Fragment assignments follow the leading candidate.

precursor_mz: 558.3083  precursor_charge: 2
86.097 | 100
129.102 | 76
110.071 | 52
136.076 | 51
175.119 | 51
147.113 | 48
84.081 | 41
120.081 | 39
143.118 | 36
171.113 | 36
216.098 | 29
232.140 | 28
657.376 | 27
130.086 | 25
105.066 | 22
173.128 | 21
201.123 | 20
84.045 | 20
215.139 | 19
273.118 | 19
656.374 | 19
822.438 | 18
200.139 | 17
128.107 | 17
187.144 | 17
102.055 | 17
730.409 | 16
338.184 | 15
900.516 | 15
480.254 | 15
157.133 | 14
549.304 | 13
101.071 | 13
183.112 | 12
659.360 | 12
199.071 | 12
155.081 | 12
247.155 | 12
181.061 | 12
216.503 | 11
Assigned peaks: 84.045 -> immonium Q-NH3, 84.081 -> immonium K-NH3, 86.097 -> immonium L/I, 101.071 -> immonium Q, 129.102 -> y1-H2O, 130.086 -> y1-NH3, 147.113 -> y1, 199.071 -> b2-NH3, 200.139 -> y2-H2O, 201.123 -> y2-NH3, 216.098 -> b2, 273.118 -> b3, 549.304 -> parent-H2O^2, 730.409 -> y7, 900.516 -> y9
Proposed peptides:
  SQGLAVQDVAK - 99%
Molecular formula: C47H82N14O17 | Calculated monoisotopic mass: 1114.5982 Da | Explained intensity: 44% | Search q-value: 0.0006 | Observed mass: 1114.602 Da | Order not fixed by the main ion series: S1-Q2, A5-A10

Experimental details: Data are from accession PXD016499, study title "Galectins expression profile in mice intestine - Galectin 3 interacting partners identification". Source species: Mus musculus. Conditions of this sample: strain: C57BL/6; material: jejunum enterocytes. Protease for the digest: trypsin. How were the ions fragmented? By HCD.